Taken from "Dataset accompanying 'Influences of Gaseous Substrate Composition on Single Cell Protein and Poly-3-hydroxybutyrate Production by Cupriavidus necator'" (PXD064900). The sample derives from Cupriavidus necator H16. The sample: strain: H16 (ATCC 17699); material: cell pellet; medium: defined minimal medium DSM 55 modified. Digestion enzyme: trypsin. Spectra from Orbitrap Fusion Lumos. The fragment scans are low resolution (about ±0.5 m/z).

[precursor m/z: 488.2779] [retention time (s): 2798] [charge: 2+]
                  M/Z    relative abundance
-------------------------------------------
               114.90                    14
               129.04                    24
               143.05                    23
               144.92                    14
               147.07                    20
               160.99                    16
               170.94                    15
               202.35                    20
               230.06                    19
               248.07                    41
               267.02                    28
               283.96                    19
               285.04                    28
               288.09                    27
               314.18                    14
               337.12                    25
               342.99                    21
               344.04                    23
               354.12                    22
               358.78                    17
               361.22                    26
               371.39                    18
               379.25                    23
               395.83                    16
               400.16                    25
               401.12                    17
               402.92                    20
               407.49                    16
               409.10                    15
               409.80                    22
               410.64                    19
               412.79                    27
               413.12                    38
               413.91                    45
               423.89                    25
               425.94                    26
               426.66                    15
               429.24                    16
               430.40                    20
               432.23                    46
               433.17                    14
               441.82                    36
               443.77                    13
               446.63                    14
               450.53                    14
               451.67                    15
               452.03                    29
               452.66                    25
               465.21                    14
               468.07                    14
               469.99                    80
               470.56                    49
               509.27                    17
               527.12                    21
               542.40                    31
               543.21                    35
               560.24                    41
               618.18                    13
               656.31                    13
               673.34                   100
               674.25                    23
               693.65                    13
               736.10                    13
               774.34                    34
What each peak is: [(673.34, "y6"), (432.23, "y4"), (560.24, "y5"), (248.07, "y2"), (774.34, "y7"), (285.04, "b4-H2O"), (361.22, "y3"), (337.12, "y6 2+"), (129.04, "y1-H2O"), (674.25, "y6 isotope"), (527.12, "b6-NH3"), (147.07, "y1"), (230.06, "y2-H2O"), (114.90, "b2"), (433.17, "y4 isotope"), (656.31, "y6-NH3")]
Putative IDs:
  GGSTIQALTK	99%
Formula: C41H74N12O15; Monoisotopic mass: 974.5397 Da; Error: +1.6 ppm; Intensity explained: 31%; Bonds covered: 8 of 9; Protein match: Polyribonucleotide nucleotidyltransferase (pnp, Q0KCT4); Observed mass: 974.541 Da